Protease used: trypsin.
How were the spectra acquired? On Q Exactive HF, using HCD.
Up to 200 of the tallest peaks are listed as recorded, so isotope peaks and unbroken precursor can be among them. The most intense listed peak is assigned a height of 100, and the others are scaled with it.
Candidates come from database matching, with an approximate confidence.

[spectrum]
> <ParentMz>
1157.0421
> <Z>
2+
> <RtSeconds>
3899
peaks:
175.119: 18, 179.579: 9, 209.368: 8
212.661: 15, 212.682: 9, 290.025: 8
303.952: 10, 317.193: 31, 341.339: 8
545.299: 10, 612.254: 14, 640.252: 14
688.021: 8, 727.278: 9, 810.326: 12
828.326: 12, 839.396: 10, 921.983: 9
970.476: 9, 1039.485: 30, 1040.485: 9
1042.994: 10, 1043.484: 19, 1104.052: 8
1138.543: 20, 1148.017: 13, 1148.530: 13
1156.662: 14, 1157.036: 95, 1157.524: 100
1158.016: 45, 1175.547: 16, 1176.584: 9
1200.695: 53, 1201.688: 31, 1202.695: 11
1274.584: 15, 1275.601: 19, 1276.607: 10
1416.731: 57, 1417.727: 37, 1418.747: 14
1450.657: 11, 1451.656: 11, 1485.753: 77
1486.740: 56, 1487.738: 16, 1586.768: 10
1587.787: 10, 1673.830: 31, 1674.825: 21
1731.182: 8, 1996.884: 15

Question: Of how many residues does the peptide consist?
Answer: The peptide is 20 residues long.

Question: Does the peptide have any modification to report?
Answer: Yes - carbamidomethylation on C4.

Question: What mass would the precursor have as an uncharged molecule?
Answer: 2312.070 Da [(m/z − 1.00728) × 2].

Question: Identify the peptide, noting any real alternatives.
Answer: {"LDNC(+57.02)HSTPLHVAEYMLDAAR": 0.99}

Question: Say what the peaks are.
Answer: 1157.036 = parent(2+), 1485.753 = y13, 1673.830 = y15, 317.193 = y3, 1039.485 = y9, 1674.825 = y15 M+1, 1138.543 = y10, 1275.601 = y11, 175.119 = y1, 1175.547 = b10, 1274.584 = b11, 1996.884 = b17, 640.252 = b5, 612.254 = a5, 1148.017 = parent-H2O(2+), 828.326 = b7, 810.326 = b7-H2O, 839.396 = y7, 1586.768 = y14, 545.299 = y5, 1276.607 = y11 M+1, 1042.994 = y18(2+), 1040.485 = y9 M+1, 727.278 = b6